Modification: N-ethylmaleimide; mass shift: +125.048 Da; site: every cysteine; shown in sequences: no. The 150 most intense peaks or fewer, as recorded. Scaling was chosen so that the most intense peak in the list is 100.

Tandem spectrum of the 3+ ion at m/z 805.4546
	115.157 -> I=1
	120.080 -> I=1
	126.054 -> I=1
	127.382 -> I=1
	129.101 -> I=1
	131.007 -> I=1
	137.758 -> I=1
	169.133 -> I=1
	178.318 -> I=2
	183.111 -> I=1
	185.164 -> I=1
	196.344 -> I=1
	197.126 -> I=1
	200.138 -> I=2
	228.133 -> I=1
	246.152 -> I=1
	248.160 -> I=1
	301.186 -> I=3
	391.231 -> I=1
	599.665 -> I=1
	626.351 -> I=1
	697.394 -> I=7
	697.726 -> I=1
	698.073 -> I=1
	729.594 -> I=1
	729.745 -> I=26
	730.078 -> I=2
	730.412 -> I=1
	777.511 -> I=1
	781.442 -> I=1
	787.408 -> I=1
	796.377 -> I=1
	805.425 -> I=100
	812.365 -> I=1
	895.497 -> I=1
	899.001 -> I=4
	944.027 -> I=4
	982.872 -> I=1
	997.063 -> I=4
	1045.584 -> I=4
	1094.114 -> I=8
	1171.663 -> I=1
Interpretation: NIPPPVPGATGPRPLPAGVPVEPGK, 90%
PTMs: none | Elemental formula: C111H180N30O30 | Calculated mass: 2413.3482 Da | Precursor error: -2.6 ppm | Share of listed intensity explained: 36% | Bonds covered: 7 of 24 | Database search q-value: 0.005
Peak identities: y3 at 301.186, y6 at 626.351, y19++ at 899.001, y21++ at 997.063, y22++ at 1045.584, y23++ at 1094.114, y23+++ at 729.745, b2 at 228.133, b16++ at 781.442, y1-H2O at 129.101, b7-H2O at 697.394, a2 at 200.138, internal PV-CO at 169.133, internal PV at 197.126, internal PPPV at 391.231, y23+++ isotope at 730.078, y23+++ 2nd isotope at 730.412

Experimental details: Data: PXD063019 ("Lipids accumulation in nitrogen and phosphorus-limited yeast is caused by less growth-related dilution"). The study covers Yarrowia lipolytica and Rhodotorula toruloides. Recorded for this sample: strain: IFO0880; material: cells; method: label-free data-dependent acquisition, Orbitrap Fusion Lumos. Digested with trypsin. MS/MS fragmentation: HCD.